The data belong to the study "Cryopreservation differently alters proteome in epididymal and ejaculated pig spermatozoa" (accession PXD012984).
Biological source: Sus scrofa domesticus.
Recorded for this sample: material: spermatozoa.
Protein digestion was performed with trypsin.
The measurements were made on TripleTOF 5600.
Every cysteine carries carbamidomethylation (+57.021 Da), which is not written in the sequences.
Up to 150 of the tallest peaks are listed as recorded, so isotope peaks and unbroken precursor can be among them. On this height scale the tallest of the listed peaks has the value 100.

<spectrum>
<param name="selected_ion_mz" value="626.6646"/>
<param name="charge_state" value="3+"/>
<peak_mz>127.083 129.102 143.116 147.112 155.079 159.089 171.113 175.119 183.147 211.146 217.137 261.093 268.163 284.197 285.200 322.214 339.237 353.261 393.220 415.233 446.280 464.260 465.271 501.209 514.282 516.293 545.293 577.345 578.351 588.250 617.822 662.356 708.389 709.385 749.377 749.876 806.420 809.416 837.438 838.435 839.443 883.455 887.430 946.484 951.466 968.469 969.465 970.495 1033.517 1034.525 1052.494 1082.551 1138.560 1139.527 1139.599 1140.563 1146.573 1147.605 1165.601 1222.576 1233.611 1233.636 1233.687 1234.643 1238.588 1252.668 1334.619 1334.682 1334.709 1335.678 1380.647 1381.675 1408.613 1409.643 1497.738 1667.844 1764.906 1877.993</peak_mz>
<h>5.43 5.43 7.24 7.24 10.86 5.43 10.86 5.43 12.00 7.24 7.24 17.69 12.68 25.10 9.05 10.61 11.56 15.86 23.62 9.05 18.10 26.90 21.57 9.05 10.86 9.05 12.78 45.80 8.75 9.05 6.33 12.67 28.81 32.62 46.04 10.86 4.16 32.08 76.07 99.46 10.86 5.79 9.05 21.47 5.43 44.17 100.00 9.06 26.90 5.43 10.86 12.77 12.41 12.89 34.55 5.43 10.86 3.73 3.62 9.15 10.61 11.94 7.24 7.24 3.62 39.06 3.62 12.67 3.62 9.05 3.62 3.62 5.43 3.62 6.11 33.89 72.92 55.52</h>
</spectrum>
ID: LPGIYTSISHFTDWIK (confident, 99%)
Molecular formula: C90H132N20O24 | Monoisotopic mass: 1876.9723 Da | Bond coverage: 12 of 15 | Precursor neutral mass: 1876.972 Da | Order not fixed by the main ion series: S7-I8, T12-D13, W14-I15
Marked peaks:
| m/z | ion |
|---|---|
| 129.102 | y1-H2O |
| 147.112 | y1 |
| 183.147 | a2 |
| 211.146 | b2 |
| 268.163 | b3 |
| 446.280 | y3 |
| 501.209 | internal HFTD |
| 662.356 | y5 |
| 749.377 | y12^2+ |
| 749.876 | y12^2+ isotope |
| 809.416 | y6 |
| 946.484 | y7 |
| 1033.517 | y8 |
| 1034.525 | y8 isotope |
| 1233.636 | y10 |
| 1234.643 | y10 isotope |
| 1334.682 | y11 |
| 1335.678 | y11 isotope |
| 1497.738 | y12 |
| 1667.844 | y14 |
| 1764.906 | y15 |
| 1877.993 | parent |